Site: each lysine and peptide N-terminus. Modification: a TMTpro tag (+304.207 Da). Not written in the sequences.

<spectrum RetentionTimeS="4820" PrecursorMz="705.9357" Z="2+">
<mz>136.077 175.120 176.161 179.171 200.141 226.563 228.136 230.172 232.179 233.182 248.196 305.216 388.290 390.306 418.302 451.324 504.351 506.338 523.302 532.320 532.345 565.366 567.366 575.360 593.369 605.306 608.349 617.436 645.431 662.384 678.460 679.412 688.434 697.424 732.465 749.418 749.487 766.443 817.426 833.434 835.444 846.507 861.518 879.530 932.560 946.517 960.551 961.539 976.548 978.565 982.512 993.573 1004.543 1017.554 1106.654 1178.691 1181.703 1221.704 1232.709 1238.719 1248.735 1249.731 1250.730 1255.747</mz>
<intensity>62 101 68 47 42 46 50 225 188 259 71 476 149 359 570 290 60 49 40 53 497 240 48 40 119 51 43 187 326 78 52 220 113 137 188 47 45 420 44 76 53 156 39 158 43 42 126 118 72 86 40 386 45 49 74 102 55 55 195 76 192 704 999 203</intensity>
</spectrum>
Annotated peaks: 451.32 y1 +K; 565.37 y2 +N; 679.41 y3 +N; 766.44 y4 +S; 879.53 y5 +L; 993.57 y6 +N; 418.30 b1 +I; 532.35 b2 +N; 645.43 b3 +L; 732.47 b4 +S; 846.51 b5 +N; 960.55 b6 +N; 662.38 y3-NH3; 749.42 y4-NH3; 861.52 y5-H2O; 976.55 y6-NH3; 390.31 a1; 504.35 a2; 617.44 a3; 932.56 a6; 697.42 p-NH3++; 200.14 NL-CO internal; 228.14 NL internal; 305.22 tag ion
Putative peptide: INLSNNK
Assignment confidence: 0.99
PTMs: only the fixed ones | Formula: C49[13C]14H109N13[15N]4O18 | Precursor mass error: +5.7 ppm | Explained intensity: 50% | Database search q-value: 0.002 | Measured neutral mass: 1409.857 Da

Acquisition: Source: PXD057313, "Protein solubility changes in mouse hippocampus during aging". The analysed material came from Mus musculus. Sample conditions: run type: fraction series; material: hippocampus; fraction: 10. Proteolysis: trypsin. How were the spectra acquired? On Orbitrap Exploris 480, using HCD.